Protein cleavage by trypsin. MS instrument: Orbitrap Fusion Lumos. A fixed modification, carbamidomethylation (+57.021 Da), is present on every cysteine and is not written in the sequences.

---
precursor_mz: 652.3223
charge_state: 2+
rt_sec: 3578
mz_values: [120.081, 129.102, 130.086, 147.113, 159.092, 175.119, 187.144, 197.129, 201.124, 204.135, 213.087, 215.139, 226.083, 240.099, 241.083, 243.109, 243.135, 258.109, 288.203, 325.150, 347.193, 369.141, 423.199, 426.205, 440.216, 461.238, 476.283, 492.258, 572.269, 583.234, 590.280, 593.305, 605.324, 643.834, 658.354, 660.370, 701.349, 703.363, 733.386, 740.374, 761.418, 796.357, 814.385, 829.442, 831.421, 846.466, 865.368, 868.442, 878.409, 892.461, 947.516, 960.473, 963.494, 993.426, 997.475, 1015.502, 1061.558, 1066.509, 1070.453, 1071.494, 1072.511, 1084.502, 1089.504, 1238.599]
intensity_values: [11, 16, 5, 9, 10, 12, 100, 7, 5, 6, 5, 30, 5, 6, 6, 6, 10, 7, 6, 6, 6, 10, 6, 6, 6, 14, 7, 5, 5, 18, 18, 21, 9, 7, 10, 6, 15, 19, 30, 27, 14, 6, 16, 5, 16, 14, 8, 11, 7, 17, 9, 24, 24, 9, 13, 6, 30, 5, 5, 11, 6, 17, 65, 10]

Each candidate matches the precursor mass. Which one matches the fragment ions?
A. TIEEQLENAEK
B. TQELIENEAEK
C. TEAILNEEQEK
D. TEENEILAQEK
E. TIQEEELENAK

Choose A, TIEEQLENAEK.

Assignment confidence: 99%
Fragment assignments:
| m/z | ion |
|---|---|
| 129.102 | y1-H2O+ |
| 130.086 | y1-NH3+ |
| 147.113 | y1+ |
| 187.144 | a2+ |
| 197.129 | b2-H2O+ |
| 215.139 | b2+ |
| 240.099 | int(EQ-H2O) |
| 243.135 | int(IE) |
| 258.109 | int(EQ) |
| 347.193 | y3+ |
| 461.238 | y4+ |
| 572.269 | y5-H2O+ |
| 590.280 | y5+ |
| 703.363 | y6+ |
| 831.421 | y7+ |
| 960.473 | y8+ |
| 1071.494 | y9-H2O+ |
| 1089.504 | y9+ |